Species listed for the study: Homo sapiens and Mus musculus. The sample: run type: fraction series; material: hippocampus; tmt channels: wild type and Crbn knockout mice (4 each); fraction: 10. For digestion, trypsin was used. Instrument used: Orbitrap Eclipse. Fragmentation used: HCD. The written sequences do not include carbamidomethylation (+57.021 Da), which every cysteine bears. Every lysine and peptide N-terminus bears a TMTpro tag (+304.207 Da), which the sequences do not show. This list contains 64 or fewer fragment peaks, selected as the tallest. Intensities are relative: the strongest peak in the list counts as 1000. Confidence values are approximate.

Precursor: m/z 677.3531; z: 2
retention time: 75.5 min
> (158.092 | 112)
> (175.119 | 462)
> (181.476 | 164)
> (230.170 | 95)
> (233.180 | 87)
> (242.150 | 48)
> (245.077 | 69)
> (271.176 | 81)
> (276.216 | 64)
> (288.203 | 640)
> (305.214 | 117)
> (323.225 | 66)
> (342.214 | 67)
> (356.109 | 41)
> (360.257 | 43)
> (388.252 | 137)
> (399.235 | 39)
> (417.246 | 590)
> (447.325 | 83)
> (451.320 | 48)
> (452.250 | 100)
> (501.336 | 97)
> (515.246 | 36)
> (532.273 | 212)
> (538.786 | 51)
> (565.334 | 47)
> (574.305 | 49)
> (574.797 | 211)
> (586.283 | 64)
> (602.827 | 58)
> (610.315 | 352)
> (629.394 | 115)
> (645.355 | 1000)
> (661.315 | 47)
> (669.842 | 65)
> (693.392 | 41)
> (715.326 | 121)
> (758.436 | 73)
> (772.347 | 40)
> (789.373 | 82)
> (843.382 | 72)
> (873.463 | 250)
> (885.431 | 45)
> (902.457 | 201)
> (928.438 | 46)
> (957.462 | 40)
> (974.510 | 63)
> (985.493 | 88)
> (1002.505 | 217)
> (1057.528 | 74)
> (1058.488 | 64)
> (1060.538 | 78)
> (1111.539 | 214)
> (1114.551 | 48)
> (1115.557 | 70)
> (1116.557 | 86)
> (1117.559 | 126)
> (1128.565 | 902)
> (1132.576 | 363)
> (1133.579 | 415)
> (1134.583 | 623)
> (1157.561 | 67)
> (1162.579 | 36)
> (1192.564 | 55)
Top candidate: M(+15.99)LQEDELR
Est. probability: 99%
Share of listed intensity explained: 46%
Bond coverage: 7 of 7
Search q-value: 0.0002
Source protein: ADP-ribosylation factor 5 (ARF5, P84085)
Residues: 110-117
Protein's organism: Homo sapiens
Observed mass: 1352.692 Da
Peak identities:
158.092 y1-17
175.119 y1
271.176 y2-17
288.203 y2
305.214 cleaved tag
399.235 y3-18
417.246 y3
452.250 b1
501.336 b2-64
515.246 y4-17
532.273 y4
565.334 b2
629.394 b3-64
645.355 precursor-64(2+)
661.315 y5
693.392 b3
758.436 b4-64
772.347 y6-17
789.373 y6
873.463 b5-64
885.431 y7-17
902.457 y7
1002.505 b6-64